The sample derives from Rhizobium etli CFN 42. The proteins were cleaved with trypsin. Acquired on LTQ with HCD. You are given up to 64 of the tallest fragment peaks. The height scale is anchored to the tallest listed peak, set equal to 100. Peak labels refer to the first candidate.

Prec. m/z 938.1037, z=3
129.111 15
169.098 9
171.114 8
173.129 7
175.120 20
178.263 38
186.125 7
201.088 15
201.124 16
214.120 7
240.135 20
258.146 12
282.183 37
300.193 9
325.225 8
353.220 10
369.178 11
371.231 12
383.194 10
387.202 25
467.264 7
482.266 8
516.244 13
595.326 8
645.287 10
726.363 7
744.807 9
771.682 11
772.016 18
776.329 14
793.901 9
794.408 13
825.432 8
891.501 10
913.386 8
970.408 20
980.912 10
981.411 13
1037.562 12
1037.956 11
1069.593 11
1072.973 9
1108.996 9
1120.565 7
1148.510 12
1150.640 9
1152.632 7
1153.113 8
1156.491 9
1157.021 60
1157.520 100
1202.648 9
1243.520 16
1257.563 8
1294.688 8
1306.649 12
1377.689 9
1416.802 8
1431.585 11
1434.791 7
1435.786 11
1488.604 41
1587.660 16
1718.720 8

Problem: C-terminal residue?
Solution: Arginine, symbol R.

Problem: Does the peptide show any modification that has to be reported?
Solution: No, none.

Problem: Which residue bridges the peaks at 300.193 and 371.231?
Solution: The gap is 71.038, which matches alanine (A), residue mass 71.037.

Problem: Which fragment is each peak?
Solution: y1 +R = 175.12; y3 +PD = 387.20; y4 +E = 516.24; y5 +E = 645.29; y6 +M = 776.33; y7 +H = 913.39; y8 +G = 970.41; y9 +W = 1156.49; y10 +S = 1243.52; y12 +GM = 1431.59; y13 +G = 1488.60; y13(2+) = 744.81; y15 +MV = 1718.72; y17(2+) +NQ = 980.91; y19(2+) +AL = 1072.97; y21(2+) +PA = 1157.02; b2 +LS = 201.12; b3 +V = 300.19; b4 +A = 371.23; y21-NH3(2+) = 1148.51; b3-H2O = 282.18; b4-H2O = 353.22; b5-H2O = 482.27; a2 = 173.13; int PA = 169.10; int VA = 171.11; int AE = 201.09; int VGG = 214.12; int PAA = 240.14; int SVA = 258.15; int AEPA = 369.18; int PAALN = 467.26; int PAALNQ = 595.33; y17(2+) isotope = 981.41; y21(2+) isotope = 1157.52

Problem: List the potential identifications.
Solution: LSVAEPAALNQMVGGMSWGHMEEPDR (confidence 99%)

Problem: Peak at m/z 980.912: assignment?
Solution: The m/z 980.912 peak is y17(2+), meaning the last 17 residues (NQMVGGMSWGHMEEPDR), charge 2+.

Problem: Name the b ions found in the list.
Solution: b2, b3 and b4.

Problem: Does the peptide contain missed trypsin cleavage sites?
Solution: None present.